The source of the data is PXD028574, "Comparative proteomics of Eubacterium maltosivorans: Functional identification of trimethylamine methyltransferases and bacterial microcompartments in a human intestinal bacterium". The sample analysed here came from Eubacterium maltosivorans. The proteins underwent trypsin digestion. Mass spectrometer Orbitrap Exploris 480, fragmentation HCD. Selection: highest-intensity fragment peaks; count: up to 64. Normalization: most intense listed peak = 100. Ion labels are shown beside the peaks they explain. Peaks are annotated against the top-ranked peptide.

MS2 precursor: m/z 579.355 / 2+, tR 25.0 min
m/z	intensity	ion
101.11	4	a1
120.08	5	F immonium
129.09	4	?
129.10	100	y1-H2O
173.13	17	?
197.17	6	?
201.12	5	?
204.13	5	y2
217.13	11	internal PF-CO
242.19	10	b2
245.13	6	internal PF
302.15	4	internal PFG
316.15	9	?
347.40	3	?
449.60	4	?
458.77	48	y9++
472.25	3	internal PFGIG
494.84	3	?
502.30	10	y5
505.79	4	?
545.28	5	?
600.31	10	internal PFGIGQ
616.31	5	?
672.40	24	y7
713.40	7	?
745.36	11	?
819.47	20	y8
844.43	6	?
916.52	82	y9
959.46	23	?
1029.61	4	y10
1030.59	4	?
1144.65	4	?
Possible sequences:
* KIPFGIGQIGK (confidence 99%)
Formula: C55H92N14O13; Matched intensity: 74%; Backbone bonds with an ion: 6 of 10; Protein: Glycine--tRNA ligase (glyQS, A0A4P9CCK3); Organism: Eubacterium maltosivorans; Order not shown by the fragments: G5-I6, G7-I9, G10-K11
Apparently also in the isolation window: SIDVEAWSPR [z=2] - 201.12 (b2) | 316.15 (b3) | 745.36 (y6) | 844.43 (y7) | 959.46 (y8)